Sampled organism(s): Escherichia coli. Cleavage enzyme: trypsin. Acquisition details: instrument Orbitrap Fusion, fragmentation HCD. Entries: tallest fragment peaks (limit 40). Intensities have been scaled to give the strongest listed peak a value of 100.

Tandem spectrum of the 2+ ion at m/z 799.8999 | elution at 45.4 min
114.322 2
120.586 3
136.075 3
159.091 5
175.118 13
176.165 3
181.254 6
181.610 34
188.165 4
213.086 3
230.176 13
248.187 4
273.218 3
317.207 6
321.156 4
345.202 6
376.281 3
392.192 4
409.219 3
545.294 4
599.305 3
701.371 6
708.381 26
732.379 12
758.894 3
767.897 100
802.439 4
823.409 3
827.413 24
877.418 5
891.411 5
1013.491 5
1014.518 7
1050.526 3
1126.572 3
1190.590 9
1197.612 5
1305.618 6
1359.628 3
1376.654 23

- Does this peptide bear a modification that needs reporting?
  Yes, report a TMT 6/10/11-plex tag on the N-terminus and oxidation on M3.

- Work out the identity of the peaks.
  175.12: y1 +R; 409.22: y3 +AY; 708.38: y5 +WL; 823.41: y6 +D; 1050.53: y8 +NL; 345.20: b1 +(tmt)-D; 891.41: b6; 1190.59: b8 +WL; 321.16: y2-NH3; 392.19: y3-NH3; 827.41: b6-CH4SO; 1013.49: b7-CH4SO; 1126.57: b8-CH4SO; 1197.61: b9-CH4SO; 317.21: a1; 767.90: prec-CH4SO++; 136.08: imm Y; 159.09: imm W

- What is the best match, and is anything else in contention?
  (tmt)-DGM(ox)NLDWLAYR, probability 99%

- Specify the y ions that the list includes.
  y1, y3, y5, y6 and y8.

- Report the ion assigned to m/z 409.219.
  Peak at m/z 409.219, assigned y3: the last 3 residues (AYR), charge 1+.